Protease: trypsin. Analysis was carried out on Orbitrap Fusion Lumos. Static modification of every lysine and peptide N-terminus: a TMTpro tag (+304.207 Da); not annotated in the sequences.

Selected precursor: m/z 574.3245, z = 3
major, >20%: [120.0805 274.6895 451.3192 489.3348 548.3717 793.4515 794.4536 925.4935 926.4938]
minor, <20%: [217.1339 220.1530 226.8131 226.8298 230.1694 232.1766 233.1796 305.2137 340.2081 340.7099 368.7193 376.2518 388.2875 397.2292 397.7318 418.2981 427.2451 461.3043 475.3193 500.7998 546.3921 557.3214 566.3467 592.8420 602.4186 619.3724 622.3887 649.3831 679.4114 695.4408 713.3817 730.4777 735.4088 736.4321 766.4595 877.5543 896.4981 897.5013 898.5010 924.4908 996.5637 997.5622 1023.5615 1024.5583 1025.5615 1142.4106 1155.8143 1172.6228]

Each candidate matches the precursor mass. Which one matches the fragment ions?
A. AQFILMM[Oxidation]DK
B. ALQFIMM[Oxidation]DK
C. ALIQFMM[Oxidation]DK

It is C, ALIQFMM[Oxidation]DK.

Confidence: highly likely
Peak assignments:
* 451.3192 = y1
* 120.0805 = imm F
* 489.3348 = b2
* 602.4186 = b3
* 305.2137 = cleaved tag
* 730.4777 = b4
* 376.2518 = b1
* 566.3467 = y2
* 649.3831 = y3-CH4SO
* 713.3817 = y3
* 877.5543 = b5
Probably co-isolated: LGFGGGMVFPK [z=3] - b2 475.3193, y2 548.3717, b3 622.3887, b4 679.4114, y3 695.4408, b5 736.4321, b6 793.4515, b7 924.4908, b8 1023.5615